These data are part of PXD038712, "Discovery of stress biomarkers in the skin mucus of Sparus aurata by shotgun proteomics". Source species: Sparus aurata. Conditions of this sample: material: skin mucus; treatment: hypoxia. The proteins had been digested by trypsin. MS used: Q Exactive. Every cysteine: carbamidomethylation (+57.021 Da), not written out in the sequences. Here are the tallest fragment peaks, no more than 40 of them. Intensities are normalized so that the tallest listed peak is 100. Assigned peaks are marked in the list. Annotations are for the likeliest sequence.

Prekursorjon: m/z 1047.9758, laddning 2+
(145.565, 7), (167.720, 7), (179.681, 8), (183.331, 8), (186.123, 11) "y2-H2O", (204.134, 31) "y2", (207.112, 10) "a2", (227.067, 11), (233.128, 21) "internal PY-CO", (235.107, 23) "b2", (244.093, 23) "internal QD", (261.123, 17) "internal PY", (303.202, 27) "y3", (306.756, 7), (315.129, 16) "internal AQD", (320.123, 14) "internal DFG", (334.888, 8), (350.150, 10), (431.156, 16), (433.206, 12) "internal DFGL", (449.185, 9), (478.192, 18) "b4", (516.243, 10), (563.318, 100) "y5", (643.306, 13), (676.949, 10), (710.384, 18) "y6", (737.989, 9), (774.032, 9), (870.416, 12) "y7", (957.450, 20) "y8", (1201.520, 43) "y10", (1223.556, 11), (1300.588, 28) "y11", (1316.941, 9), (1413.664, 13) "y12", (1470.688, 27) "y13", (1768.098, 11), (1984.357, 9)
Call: YAQDFGLVDESCFPYVGK
Assignment confidence: very strong, 99%
Modifications: only the fixed ones
Monoisotopic mass: 2093.9404 Da
Intensity explained: 73%
Protein's organism: Sparus aurata
Precursor neutral mass: 2093.937 Da